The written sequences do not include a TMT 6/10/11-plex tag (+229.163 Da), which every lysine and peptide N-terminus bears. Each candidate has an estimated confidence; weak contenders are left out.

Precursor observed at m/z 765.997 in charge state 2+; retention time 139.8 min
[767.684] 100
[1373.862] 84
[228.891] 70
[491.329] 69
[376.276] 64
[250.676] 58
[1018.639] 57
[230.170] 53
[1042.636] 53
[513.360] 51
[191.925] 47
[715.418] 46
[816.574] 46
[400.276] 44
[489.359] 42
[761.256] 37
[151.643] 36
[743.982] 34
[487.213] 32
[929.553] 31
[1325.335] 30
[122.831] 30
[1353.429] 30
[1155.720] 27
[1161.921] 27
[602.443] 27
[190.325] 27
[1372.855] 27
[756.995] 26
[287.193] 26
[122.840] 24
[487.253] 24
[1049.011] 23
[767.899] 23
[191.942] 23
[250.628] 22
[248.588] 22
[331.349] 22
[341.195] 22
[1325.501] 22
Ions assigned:
  230.170 whole tag
  287.193 b1
  376.276 y1
  400.276 b2
  489.359 y2
  513.360 b3
  602.443 y3
  715.418 b5
  756.995 prec-18(2+)
  816.574 y5
  929.553 b7
  1018.639 y7
  1042.636 b8
  1155.720 b9
ID: GLISDTLLLK
Confidence: 99%
PTMs: only the fixed ones | Calculated mass: 1529.9798 Da | Explained intensity: 38% | Cleavages seen: 7 of 9 | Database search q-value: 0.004 | Observed mass: 1529.979 Da

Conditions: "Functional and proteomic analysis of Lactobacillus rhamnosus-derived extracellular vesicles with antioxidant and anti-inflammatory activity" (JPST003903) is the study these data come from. In terms of species, the sample is from Lacticaseibacillus rhamnosus. The study compares the proteomes of naturally secreted extracellular vesicles (EVs) and artificially generated cell-derived vesicles (CDVs) from a water kefir isolate of Lactobacillus rhamnosus. The vesicle types were also compared in antioxidant and anti-inflammatory cell assays. Six samples were TMT 6-plex labelled and pooled into one LC-MS/MS run. Sample details: strain: BS-Pro-8 (KCTC 15876BP); material: bacterial vesicles (extracellular vesicles and cell-derived vesicles, pooled); method: TMT 6-plex, nano-LC C18, Orbitrap Exploris 480; tmt channels: extracellular vesicles and cell-derived vesicles. Enzymatic digestion was performed using trypsin. The data were collected using HCD fragmentation.